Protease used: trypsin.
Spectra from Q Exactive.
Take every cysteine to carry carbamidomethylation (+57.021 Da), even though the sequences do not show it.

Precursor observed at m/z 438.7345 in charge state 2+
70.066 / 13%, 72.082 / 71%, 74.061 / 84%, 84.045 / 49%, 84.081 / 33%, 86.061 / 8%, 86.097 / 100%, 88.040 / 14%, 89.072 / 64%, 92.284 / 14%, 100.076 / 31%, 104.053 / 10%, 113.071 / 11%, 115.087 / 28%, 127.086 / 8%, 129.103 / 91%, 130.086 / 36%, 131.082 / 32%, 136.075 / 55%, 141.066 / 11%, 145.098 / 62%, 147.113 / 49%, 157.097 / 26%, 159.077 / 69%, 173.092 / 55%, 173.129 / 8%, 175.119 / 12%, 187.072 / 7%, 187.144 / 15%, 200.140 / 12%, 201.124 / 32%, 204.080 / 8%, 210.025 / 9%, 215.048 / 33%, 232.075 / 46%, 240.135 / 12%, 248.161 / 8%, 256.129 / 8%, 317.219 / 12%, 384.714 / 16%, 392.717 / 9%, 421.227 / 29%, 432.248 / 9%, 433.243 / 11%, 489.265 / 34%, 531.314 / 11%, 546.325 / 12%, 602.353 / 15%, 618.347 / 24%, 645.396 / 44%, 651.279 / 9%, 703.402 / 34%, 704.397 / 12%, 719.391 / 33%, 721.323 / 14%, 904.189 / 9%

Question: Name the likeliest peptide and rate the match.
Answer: ACVLNATK
Match probability: 98%
Also possible: none

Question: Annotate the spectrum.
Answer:
147.113 → y1
248.161 → y2
433.243 → y4
546.325 → y5
645.396 → y6
232.075 → b2
129.103 → y1-H2O
130.086 → y1-NH3
204.080 → a2
72.082 → imm. V
74.061 → imm. T
84.081 → imm. K-NH3
86.097 → imm. L/I

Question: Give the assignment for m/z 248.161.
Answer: The identity of the m/z 248.161 peak is y2: the last 2 residues (TK), charge 1+.

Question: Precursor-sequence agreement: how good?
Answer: Calculated m/z 438.7340 implies an error of +1.1 ppm.